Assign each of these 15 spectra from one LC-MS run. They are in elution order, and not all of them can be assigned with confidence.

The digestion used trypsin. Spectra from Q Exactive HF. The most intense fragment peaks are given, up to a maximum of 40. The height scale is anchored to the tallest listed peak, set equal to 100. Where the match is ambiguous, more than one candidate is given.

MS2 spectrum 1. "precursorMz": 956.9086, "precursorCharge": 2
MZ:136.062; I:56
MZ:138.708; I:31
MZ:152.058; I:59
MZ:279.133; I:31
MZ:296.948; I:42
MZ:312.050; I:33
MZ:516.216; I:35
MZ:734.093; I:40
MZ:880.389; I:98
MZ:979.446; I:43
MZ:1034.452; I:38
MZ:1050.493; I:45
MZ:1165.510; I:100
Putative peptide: GASGSC[+57.0215]EVDAVC[+57.0215]ATQSGTR
How sure: 0.60
Measured neutral mass: 1911.803 Da
Matched peaks: 880.389 y8; 979.446 y9; 1050.493 y10; 1165.510 y11

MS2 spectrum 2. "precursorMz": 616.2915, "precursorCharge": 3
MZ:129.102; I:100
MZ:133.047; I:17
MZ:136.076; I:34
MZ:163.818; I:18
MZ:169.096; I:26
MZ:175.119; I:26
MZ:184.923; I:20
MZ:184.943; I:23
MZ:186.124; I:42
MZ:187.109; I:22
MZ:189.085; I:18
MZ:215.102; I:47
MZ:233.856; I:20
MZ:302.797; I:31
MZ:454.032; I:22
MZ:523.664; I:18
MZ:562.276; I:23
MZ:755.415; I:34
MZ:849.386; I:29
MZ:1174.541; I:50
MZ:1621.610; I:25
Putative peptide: KKAASVSNEEGNNYTYA selected as M+1
How sure: 0.45
Measured neutral mass: 1845.853 Da (M+1 peak)
Matched peaks: 129.102 b2++; 136.076 Imm-Y

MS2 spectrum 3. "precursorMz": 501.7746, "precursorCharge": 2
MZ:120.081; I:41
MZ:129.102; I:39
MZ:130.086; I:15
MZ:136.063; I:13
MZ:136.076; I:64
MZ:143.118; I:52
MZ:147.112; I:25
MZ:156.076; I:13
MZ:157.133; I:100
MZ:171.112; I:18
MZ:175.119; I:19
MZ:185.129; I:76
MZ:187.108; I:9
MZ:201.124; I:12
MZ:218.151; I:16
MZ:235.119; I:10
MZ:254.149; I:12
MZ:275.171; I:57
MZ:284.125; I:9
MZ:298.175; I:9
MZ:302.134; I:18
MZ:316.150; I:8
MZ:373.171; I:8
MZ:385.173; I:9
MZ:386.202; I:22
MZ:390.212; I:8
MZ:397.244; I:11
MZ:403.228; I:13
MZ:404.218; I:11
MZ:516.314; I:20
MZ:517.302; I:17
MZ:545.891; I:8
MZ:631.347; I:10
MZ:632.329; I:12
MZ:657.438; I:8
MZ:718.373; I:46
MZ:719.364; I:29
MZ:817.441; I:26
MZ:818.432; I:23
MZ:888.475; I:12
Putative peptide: LAVSDLQ[+0.9840]GAK
How sure: 0.90
Could also be: LAVSDLQGAK selected as M+1 - 0.05
The extra dalton could be deamidation or an isotope peak.
Protein's organism: Planoprotostelium fungivorum; Measured neutral mass: 1001.535 Da
Matched peaks (first sequence): 129.102 y1-H2O; 130.086 y1-NH3; 147.112 y1; 157.133 a2; 185.129 b2; 187.108 VS internal; 201.124 y2-NH3; 218.151 y2; 275.171 y3; 284.125 VSD-H2O internal; 302.134 VSD internal; 316.150 SDL internal; 404.218 y4; 517.302 y5; 632.329 y6; 719.364 y7; 818.432 y8

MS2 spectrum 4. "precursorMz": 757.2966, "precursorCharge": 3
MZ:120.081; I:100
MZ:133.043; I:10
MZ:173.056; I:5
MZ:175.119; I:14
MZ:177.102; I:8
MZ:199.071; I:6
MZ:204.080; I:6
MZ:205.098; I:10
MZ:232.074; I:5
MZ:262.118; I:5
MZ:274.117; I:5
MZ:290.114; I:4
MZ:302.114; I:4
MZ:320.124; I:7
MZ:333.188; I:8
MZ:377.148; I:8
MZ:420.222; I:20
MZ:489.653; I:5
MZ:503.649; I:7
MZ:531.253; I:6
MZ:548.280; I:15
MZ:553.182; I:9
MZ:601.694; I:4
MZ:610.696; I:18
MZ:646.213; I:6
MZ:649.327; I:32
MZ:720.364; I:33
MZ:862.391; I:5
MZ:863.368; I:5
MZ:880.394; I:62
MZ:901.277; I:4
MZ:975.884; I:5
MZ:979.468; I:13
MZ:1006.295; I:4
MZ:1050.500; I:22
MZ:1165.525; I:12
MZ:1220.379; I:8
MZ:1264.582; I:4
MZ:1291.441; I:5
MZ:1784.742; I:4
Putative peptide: DGFGASGSC[+57.0215]EVDAVC[+57.0215]ATQSGTR plus a calcium ion in place of two protons (+37.947 Da), site not determined
How sure: 0.90
Measured neutral mass: 2268.868 Da
Matched peaks: 120.081 Imm-F; 133.043 Imm-C(cam); 173.056 b2; 175.119 y1; 177.102 GF-CO internal; 204.080 C[+57.0215]A-CO internal; 205.098 GF internal; 232.074 C[+57.0215]A internal; 262.118 GFG internal; 302.114 b3-H2O; 320.124 b3; 333.188 y3; 377.148 b4; 420.222 y4; 531.253 y5-NH3; 548.280 y5; 649.327 y6; 720.364 y7; 862.391 y8-H2O; 863.368 y8-NH3; 880.394 y8; 975.884 y19++; 979.468 y9; 1006.295 b10; 1050.500 y10; 1165.525 y11; 1220.379 b12; 1264.582 y12

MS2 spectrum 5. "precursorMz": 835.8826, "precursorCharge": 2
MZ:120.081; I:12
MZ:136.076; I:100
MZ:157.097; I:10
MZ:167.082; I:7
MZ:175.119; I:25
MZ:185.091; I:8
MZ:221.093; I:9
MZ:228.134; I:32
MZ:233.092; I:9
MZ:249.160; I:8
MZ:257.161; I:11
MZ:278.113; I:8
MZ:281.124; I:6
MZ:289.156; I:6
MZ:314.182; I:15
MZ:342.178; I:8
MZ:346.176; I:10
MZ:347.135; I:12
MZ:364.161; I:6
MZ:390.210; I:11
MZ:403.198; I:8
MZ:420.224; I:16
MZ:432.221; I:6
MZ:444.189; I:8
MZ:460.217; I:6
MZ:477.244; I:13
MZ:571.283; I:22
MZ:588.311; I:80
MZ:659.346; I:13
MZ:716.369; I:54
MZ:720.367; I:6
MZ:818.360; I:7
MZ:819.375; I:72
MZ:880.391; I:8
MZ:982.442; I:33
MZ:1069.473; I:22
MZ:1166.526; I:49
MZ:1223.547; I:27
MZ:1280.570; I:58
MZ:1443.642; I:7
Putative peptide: GGLYGGPSYCGAPTSQR
How sure: 0.99
Measured neutral mass: 1669.751 Da
Matched peaks: 136.076 Imm-Y; 157.097 PS-CO internal; 167.082 PS-H2O internal; 175.119 y1; 185.091 PS internal; 221.093 YG internal; 228.134 b3; 278.113 YGG internal; 390.210 y3; 571.283 y5-NH3; 588.311 y5; 659.346 y6; 716.369 y7; 819.375 y8; 982.442 y9; 1069.473 y10; 1166.526 y11; 1223.547 y12; 1280.570 y13; 1443.642 y14

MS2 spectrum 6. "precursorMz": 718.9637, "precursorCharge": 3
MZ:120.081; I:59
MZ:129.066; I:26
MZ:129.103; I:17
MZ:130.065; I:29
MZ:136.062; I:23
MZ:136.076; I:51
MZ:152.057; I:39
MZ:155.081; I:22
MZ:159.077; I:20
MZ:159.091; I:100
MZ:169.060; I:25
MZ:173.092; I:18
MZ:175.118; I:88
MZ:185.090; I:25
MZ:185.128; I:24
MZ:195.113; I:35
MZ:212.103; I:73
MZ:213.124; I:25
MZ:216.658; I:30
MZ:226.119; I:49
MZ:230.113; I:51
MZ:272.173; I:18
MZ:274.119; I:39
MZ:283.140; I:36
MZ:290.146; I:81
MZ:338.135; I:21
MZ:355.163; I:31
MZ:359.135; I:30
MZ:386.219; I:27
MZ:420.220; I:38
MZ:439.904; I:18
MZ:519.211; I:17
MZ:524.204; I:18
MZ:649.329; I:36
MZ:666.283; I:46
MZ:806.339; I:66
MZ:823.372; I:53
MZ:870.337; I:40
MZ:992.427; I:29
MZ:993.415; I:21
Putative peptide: GATASN[+0.9840]GPQEGQWGM[+15.9949]FNDDR
How sure: 0.75
Measured neutral mass: 2153.869 Da
Matched peaks: 120.081 Imm-F; 129.066 b2; 155.081 GP internal; 159.077 AS internal; 159.091 Imm-W; 173.092 AT internal; 175.118 y1; 212.103 b3-H2O; 226.119 PQ internal; 230.113 b3; 283.140 b4-H2O; 290.146 y2; 355.163 PQE internal; 519.211 y4; 666.283 y5; 806.339 y7-CH4SO; 870.337 y7; 992.427 y8-CH4SO

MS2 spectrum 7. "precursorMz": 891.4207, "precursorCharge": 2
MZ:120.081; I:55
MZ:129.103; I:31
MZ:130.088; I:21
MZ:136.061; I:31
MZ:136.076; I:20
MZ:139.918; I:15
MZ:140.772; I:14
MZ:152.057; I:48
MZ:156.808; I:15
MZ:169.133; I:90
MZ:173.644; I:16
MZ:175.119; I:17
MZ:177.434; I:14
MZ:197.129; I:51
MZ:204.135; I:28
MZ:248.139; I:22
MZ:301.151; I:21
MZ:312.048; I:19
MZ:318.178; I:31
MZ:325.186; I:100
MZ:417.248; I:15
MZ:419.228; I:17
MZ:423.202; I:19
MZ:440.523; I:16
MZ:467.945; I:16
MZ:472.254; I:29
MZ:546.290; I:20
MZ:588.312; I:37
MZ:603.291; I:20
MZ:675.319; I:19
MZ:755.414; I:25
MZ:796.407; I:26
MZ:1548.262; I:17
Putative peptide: PVQFFATSDNEEVNGK
How sure: 0.99
Protein's organism: Candida parapsilosis; Measured neutral mass: 1780.827 Da
Matched peaks: 120.081 Imm-F; 129.103 y1-H2O; 130.088 y1-NH3; 169.133 a2; 197.129 b2; 204.135 y2; 301.151 y3-NH3; 318.178 y3; 325.186 b3; 417.248 y4; 423.202 QFF internal; 472.254 b4; 546.290 y5; 675.319 y6

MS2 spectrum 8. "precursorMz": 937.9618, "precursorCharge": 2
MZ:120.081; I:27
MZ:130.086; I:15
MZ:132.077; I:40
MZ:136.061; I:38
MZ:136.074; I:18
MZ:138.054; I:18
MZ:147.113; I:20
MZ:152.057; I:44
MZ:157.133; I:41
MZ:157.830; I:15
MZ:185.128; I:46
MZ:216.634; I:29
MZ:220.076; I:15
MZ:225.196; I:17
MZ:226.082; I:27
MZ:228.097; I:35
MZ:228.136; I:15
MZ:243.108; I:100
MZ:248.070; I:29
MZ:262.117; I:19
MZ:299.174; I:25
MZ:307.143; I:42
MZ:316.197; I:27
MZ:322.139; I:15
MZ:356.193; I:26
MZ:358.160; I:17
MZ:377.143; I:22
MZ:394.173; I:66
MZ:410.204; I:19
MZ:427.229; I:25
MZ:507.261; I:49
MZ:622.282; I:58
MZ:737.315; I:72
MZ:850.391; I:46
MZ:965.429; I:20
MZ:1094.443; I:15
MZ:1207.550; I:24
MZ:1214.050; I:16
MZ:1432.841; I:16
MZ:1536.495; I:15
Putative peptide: ALNQLQIEDLN[+0.9840]DLSC[+57.0215]K
How sure: 0.99
Protein's organism: Planoprotostelium fungivorum; Measured neutral mass: 1873.909 Da
Matched peaks: 130.086 y1-NH3; 147.113 y1; 157.133 a2; 185.128 b2; 220.076 SC[+57.0215]-CO internal; 243.108 NQ internal; 248.070 SC[+57.0215] internal; 299.174 b3; 307.143 y2; 356.193 LNQ internal; 358.160 IED internal; 377.143 y3-NH3; 394.173 y3; 410.204 b4-NH3; 427.229 b4; 507.261 y4; 622.282 y5; 737.315 y6; 850.391 y7; 965.429 y8; 1207.550 y10

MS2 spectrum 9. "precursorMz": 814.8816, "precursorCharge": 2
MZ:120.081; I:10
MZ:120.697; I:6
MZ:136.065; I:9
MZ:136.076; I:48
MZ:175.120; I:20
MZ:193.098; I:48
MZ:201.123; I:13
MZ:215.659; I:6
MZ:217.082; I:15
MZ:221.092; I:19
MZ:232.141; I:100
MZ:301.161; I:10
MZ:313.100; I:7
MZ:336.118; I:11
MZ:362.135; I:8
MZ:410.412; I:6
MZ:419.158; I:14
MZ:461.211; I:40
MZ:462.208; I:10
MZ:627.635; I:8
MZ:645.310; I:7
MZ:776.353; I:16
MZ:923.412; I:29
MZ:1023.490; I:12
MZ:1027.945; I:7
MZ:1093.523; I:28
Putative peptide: GYDTVAVFSIDNN[+0.9840]GR
How sure: 0.98
Protein's organism: Planoprotostelium fungivorum; Measured neutral mass: 1627.749 Da
Matched peaks: 120.081 Imm-F; 136.076 Imm-Y; 175.120 y1; 193.098 a2; 201.123 TV internal; 217.082 DT internal; 221.092 b2; 232.141 y2; 336.118 b3; 419.158 b4-H2O; 461.211 y4; 462.208 y8++; 776.353 y7; 923.412 y8; 1093.523 y10

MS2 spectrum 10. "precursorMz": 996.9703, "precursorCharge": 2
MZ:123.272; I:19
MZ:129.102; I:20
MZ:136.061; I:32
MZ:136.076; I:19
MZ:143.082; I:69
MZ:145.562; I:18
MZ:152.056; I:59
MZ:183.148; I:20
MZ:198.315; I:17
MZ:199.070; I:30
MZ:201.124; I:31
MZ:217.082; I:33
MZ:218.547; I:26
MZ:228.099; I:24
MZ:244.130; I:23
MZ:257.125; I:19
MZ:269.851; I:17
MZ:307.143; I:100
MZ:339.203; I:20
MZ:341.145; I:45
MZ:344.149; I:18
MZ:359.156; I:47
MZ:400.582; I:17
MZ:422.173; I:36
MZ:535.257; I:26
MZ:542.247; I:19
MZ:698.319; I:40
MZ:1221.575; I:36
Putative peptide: AATDIDANGPLQQYLDC[+57.0215]K
How sure: 0.90
Protein's organism: Planoprotostelium fungivorum; Measured neutral mass: 1991.926 Da
Matched peaks: 129.102 y1-H2O; 136.076 Imm-Y; 143.082 b2; 199.070 TD-H2O internal; 217.082 TD internal; 244.130 b3; 257.125 QQ internal; 307.143 y2; 339.203 PLQ internal; 341.145 b4-H2O; 344.149 DID internal; 359.156 b4; 422.173 y3; 535.257 y4; 698.319 y5; 1221.575 y10

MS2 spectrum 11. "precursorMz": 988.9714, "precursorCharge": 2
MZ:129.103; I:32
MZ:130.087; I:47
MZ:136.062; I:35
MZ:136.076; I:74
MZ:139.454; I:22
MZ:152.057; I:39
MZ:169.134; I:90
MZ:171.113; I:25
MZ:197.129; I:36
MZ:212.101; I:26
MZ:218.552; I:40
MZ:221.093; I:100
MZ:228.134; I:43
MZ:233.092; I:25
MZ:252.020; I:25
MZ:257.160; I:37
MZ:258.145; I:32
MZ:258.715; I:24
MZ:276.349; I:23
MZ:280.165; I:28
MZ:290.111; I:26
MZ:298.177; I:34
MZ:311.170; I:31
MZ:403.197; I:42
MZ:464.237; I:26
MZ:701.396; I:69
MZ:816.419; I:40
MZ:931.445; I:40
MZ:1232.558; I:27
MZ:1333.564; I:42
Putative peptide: YGLNPVTWDDN[+0.9840]GANLAQK
How sure: 0.90
Protein's organism: Planoprotostelium fungivorum; Measured neutral mass: 1975.928 Da
Matched peaks: 129.103 y1-H2O; 130.087 y1-NH3; 136.076 Imm-Y; 221.093 b2; 257.160 y2-H2O; 258.145 y2-NH3; 280.165 PVT-H2O internal; 298.177 PVT internal; 311.170 NPV internal; 701.396 y7; 816.419 y8; 931.445 y9; 1232.558 y11; 1333.564 b12

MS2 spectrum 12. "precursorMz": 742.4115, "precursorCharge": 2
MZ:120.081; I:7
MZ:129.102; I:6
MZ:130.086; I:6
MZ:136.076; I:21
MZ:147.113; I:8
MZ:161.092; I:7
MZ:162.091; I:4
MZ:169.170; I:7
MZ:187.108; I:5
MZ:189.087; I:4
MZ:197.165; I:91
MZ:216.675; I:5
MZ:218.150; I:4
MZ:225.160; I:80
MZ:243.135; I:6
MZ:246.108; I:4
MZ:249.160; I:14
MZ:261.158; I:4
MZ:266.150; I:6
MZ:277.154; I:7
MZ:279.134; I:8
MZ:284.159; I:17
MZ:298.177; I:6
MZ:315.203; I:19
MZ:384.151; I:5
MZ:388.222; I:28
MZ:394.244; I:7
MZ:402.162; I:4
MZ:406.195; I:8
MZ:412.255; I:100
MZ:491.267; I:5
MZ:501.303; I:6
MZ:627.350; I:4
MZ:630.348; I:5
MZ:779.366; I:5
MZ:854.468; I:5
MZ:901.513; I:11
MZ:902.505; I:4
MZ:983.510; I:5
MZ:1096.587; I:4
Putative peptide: [+26.0157]-VVYIELNSQPPAK
How sure: 0.85
Measured neutral mass: 1482.808 Da
Matched peaks: 129.102 y1-H2O; 130.086 y1-NH3; 136.076 Imm-Y; 147.113 y1; 197.165 a2; 218.150 y2; 225.160 b2; 243.135 IE internal; 249.160 YI-CO internal; 266.150 PPA internal; 277.154 YI internal; 298.177 y3-NH3; 315.203 y3; 388.222 b3; 394.244 y4-H2O; 406.195 YIE internal; 412.255 y4; 501.303 b4; 627.350 y6; 630.348 b5; 854.468 y8; 983.510 y9; 1096.587 y10

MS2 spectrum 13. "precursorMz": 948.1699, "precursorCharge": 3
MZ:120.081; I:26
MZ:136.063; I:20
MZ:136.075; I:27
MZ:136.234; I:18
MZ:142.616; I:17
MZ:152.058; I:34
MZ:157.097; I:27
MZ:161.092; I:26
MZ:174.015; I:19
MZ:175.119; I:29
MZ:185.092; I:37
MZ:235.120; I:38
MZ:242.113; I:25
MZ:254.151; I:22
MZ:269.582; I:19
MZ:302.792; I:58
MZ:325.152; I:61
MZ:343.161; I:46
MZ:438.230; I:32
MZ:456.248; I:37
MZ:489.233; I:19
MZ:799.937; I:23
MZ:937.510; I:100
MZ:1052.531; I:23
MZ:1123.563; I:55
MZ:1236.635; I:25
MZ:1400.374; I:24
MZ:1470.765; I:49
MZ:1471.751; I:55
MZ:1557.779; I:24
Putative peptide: TSPSGTLLATATLASPHLAN[+0.9840]GQYSTLLR
How sure: 0.90
Protein's organism: Planoprotostelium fungivorum; Measured neutral mass: 2841.488 Da
Matched peaks: 136.075 Imm-Y; 161.092 a2; 175.119 y1; 242.113 PSG internal; 343.161 PSGT internal; 937.510 y8; 1052.531 y9; 1123.563 y10; 1236.635 y11; 1470.765 y13; 1557.779 y14

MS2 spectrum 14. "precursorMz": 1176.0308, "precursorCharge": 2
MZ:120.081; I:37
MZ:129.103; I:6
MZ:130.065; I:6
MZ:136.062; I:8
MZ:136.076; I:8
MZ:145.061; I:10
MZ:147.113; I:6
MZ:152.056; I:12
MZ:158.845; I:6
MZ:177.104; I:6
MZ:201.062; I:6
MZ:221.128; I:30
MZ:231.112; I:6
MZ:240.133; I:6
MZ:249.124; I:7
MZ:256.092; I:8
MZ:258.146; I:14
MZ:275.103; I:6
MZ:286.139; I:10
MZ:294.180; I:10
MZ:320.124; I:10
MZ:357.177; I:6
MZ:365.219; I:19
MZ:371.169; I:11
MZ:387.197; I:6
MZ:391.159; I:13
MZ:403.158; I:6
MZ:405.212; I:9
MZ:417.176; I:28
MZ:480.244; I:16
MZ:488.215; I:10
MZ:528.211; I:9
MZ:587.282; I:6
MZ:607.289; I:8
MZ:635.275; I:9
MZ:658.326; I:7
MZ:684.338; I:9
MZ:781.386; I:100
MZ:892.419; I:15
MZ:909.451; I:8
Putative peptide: TFN[+0.9840]GIAAFNDDFQQPGFDAFK
How sure: 0.85
Protein's organism: Planoprotostelium fungivorum; Measured neutral mass: 2350.047 Da
Matched peaks: 120.081 Imm-F; 129.103 y1-H2O; 147.113 y1; 221.128 a2; 231.112 b2-H2O; 249.124 b2; 286.139 N[+0.9840]GI internal; 294.180 y2; 320.124 FN[+0.9840]G internal; 357.177 N[+0.9840]GIA internal; 365.219 y3; 391.159 DFQ internal; 403.158 b4-H2O; 417.176 PGFD internal; 480.244 y4; 488.215 PGFDA internal; 587.282 b6-H2O; 658.326 b7-H2O; 684.338 y6; 781.386 y7; 892.419 y8-NH3; 909.451 y8

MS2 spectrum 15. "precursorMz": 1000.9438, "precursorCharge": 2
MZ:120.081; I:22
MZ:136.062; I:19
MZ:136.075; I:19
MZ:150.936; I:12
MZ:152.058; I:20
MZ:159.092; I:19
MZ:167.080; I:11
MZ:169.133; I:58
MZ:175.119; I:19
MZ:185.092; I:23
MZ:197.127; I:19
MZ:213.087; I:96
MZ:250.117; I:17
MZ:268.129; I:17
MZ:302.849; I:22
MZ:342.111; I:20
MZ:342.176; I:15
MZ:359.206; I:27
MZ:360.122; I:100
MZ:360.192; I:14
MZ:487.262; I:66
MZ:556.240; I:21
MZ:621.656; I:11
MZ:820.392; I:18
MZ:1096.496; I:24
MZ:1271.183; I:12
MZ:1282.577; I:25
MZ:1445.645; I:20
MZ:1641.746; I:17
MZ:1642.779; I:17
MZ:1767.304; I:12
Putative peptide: [+26.0157]-EGM[+15.9949]PVYWFEAFDQPSR
How sure: 0.90
Measured neutral mass: 1999.873 Da
Matched peaks: 120.081 Imm-F; 136.075 Imm-Y; 159.092 Imm-W; 169.133 PV-CO internal; 175.119 y1; 185.092 a2; 197.127 PV internal; 213.087 b2; 342.111 b3-H2O; 342.176 y3-NH3; 359.206 y3; 360.122 b3; 360.192 PVY internal; 487.262 y4; 556.240 b5; 820.392 y7; 1096.496 y9; 1282.577 y10; 1445.645 y11; 1641.746 y13